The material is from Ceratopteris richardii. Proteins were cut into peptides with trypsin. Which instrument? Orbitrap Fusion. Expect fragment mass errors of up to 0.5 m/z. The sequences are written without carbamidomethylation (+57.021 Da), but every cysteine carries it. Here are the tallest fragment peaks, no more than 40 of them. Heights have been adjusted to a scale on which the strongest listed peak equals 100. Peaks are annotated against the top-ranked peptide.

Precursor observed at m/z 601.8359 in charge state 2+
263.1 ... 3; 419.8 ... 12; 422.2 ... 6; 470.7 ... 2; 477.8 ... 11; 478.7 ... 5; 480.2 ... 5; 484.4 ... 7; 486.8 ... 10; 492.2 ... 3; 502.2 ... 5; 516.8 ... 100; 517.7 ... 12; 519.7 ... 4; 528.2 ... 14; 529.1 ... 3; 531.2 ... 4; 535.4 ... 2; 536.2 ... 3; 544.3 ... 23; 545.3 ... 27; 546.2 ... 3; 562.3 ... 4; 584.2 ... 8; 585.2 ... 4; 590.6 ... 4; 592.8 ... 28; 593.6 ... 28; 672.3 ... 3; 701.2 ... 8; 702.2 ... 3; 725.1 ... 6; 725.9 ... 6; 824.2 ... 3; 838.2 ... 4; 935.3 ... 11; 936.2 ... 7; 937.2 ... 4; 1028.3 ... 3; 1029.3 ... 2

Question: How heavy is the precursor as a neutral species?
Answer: Multiplying (m/z − 1.00728) by 2 gives a neutral mass of 1201.657 Da.

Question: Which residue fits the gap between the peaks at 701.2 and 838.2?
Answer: A difference of 137.0 is observed; it matches histidine (H), residue mass 137.1.

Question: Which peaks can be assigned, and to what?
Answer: 419.8 [y7 2+], 502.2 [b5], 516.8 [y9 2+], 531.2 [y4], 545.3 [y10 2+], 592.8 [parent-H2O 2+], 672.3 [b7], 701.2 [y6], 702.2 [y6 isotope], 838.2 [y7], 935.3 [y8], 936.2 [y8 isotope], 1028.3 [b10]

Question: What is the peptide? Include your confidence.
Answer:
1. LGPPHGIQVER, 99%

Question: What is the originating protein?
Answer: Ribulose bisphosphate carboxylase large chain (rbcL, A0A097A054), residues 149 to 159 (other genes whose proteins hold it: 6).